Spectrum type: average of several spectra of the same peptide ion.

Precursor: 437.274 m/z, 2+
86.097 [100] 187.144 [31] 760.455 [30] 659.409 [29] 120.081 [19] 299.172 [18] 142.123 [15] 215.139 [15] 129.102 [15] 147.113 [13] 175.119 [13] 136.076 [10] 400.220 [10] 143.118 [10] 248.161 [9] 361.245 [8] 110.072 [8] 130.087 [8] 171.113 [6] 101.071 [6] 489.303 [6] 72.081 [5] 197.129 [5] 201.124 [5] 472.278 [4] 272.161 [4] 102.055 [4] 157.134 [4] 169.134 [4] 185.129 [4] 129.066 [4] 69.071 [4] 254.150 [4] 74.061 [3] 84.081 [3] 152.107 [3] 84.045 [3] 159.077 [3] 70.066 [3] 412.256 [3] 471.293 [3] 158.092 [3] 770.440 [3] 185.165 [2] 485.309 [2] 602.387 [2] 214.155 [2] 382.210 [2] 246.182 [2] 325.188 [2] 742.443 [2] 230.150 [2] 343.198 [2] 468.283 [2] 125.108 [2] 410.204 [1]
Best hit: ITGIQITK 0.99
Chemical formula: C39H72N10O12
Calculated mass: 872.5331 Da
Share of listed intensity explained: 74%
Bond coverage: 7 of 7
From protein: Autonomous glycyl radical cofactor (grcA, P68066)
Protein's organism: Escherichia coli
Peaks accounted for:
86.097: Imm-L/I
187.144: a2
760.455: y7
659.409: y6
299.172: internal GIQ
215.139: b2
129.102: y1-H2O
147.113: y1
400.220: internal TGIQ
143.118: internal GI-CO
248.161: y2
361.245: y3
130.087: y1-NH3
171.113: internal GI
101.071: Imm-Q
489.303: y4
197.129: b2-H2O
472.278: y4-NH3
272.161: b3
254.150: b3-H2O
74.061: Imm-T
84.081: Imm-K-NH3
84.045: Imm-Q-NH3
159.077: internal TG
412.256: internal GIQI
471.293: y4-H2O
602.387: y5
325.188: internal QIT-H2O
742.443: y7-H2O
230.150: y2-H2O
343.198: internal QIT

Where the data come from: Species of origin: Escherichia coli. Tandem mass spectra were obtained by HCD.